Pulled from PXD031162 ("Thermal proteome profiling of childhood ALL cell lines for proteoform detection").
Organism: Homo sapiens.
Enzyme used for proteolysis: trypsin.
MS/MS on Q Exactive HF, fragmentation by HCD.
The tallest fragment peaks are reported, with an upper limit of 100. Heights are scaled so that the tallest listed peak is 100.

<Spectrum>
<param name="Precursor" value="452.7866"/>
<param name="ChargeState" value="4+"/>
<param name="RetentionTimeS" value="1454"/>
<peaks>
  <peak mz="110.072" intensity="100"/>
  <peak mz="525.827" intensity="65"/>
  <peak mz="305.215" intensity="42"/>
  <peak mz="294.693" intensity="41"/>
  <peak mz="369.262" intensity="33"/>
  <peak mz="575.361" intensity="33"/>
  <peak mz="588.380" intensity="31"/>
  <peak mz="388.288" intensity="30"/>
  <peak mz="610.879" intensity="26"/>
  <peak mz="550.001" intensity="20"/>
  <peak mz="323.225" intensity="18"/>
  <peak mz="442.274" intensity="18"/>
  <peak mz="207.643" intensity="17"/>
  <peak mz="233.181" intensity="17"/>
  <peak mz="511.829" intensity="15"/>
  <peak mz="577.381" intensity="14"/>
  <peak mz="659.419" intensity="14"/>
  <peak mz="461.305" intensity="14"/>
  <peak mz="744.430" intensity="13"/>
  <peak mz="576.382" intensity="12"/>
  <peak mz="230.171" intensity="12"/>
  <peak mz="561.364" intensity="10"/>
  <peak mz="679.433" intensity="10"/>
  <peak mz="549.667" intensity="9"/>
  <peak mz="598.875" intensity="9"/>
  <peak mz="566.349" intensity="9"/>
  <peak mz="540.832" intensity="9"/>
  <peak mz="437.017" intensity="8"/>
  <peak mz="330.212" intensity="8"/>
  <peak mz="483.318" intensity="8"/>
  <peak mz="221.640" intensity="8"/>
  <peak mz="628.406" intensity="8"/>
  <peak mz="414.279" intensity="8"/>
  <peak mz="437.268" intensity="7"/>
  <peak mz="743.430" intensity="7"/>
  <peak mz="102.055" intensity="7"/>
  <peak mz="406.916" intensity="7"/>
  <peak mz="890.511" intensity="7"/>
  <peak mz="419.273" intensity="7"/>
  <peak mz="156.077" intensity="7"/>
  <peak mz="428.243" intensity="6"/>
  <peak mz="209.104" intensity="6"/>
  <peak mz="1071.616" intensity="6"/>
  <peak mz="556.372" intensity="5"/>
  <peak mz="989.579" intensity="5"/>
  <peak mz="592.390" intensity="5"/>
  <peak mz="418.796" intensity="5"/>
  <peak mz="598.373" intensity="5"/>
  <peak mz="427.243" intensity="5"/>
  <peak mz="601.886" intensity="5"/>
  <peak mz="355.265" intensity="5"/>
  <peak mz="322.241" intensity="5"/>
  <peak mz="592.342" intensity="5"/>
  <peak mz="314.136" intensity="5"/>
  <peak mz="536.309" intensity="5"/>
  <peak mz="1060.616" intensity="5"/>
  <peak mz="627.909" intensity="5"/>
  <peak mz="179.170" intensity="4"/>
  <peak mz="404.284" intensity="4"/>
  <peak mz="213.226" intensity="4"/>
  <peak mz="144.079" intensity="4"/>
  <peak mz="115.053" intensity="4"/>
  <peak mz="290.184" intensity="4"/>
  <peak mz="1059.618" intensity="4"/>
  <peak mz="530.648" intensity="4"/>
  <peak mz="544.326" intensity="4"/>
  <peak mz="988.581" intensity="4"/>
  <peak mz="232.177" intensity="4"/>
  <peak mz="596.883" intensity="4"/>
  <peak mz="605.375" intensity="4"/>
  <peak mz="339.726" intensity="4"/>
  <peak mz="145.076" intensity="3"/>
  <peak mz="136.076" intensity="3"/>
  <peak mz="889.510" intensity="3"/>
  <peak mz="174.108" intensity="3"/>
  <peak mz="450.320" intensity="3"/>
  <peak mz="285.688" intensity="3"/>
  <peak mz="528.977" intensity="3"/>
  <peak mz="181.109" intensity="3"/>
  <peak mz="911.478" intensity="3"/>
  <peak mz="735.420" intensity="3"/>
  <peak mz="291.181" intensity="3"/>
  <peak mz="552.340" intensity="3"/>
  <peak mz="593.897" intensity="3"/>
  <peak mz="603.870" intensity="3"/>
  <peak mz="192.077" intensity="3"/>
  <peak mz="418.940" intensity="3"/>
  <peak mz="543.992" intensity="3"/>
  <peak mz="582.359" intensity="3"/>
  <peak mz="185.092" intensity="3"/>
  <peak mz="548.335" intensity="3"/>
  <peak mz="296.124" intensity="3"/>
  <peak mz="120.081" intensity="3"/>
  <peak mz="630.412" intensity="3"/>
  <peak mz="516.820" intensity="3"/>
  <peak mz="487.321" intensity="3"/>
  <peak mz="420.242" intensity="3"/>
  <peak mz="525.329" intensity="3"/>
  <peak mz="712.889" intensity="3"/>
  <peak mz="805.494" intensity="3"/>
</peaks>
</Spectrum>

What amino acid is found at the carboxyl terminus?
K, that is, lysine.

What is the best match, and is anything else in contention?
(+304.21)-K(+304.21)PSEVAHK(+304.21)
Match confidence: 0.95

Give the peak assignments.
mz,ion
102.055,imm E
110.072,imm H
181.109,int(AH-CO)
185.092,int(PS)
209.104,int(AH)
294.693,y2++
296.124,int(PSE-H2O)
305.215,intact tag
314.136,int(PSE)
330.212,y3++
369.262,b1++
461.305,b3++
516.820,b4-H2O++
525.827,b4++
536.309,y7++
575.361,b5++
588.380,y2+
610.879,b6++
659.419,y3+
1071.616,y7+

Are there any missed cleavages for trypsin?
Missed sites: 0.

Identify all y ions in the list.
y2, y3 and y7.